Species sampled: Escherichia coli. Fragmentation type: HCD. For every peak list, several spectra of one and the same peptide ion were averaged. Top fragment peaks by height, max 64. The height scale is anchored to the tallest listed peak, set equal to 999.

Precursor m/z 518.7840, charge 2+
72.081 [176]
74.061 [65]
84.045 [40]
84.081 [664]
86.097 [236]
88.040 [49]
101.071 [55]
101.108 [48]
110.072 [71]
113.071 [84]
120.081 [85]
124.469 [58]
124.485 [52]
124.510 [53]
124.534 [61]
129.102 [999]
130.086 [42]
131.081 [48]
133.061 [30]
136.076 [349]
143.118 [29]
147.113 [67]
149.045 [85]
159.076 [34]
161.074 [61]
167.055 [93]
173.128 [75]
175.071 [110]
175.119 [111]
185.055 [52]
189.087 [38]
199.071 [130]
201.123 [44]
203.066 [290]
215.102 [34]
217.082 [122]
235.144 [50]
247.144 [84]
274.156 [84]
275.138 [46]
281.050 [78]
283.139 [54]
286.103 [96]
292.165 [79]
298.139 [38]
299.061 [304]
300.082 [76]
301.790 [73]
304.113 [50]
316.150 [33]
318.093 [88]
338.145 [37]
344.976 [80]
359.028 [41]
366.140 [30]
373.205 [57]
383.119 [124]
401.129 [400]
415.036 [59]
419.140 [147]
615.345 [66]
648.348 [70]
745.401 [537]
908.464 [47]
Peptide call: KYPSC[Carbamidomethyl]ILR (99%)
Modified residues: carbamidomethylation on C5; Intensity explained: 31%; Cleavages seen: 4 of 7
Fragment assignments: 175.12 y1, 648.35 y5, 745.40 y6, 373.21 y6^2+, 908.46 y7, 292.17 b2, 274.16 b2-H2O, 275.14 b2-NH3, 101.11 a1, 84.08 imm(K-NH3), 86.10 imm(L/I), 136.08 imm(Y)